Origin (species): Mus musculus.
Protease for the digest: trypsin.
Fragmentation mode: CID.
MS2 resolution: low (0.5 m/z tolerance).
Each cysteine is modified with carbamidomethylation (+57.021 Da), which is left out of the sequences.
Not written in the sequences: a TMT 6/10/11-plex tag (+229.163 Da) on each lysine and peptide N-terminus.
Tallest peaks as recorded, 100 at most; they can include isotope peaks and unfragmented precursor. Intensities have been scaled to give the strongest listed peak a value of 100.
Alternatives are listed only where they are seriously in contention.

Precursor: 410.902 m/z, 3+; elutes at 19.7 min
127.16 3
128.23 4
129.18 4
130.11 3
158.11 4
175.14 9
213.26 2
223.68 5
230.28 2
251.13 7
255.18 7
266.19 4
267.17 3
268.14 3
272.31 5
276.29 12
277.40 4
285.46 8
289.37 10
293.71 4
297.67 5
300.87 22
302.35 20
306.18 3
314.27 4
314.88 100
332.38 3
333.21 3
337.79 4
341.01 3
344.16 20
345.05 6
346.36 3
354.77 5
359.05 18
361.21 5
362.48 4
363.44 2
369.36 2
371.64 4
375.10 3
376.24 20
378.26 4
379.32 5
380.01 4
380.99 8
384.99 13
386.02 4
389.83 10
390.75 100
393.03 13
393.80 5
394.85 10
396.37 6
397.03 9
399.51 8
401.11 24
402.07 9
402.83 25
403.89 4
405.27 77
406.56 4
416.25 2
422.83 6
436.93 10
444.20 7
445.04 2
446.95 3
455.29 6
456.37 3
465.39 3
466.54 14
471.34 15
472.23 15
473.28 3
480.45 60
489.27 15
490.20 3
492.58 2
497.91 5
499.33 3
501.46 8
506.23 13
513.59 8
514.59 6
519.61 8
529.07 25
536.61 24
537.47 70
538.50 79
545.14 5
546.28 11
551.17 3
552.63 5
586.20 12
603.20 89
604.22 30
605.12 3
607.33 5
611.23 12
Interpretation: NQRPFSPR
P(correct): 99%
Mods: only the fixed ones
Chemical formula: C51[13C]4H88N17[15N]O14
Share of listed intensity explained: 32%
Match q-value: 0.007
Neutral mass: 1229.684 Da
Order taken from the database: Q2-R3
Ions assigned: 175.14 is y1 | 359.05 is y3 | 506.23 is y4 | 603.20 is y5 | 302.35 is y5^2+ | 344.16 is b1 | 314.88 is b3^2+ | 436.93 is b5^2+ | 480.45 is b6^2+ | 529.07 is b7^2+ | 471.34 is b6-18^2+ | 604.22 is y5 13C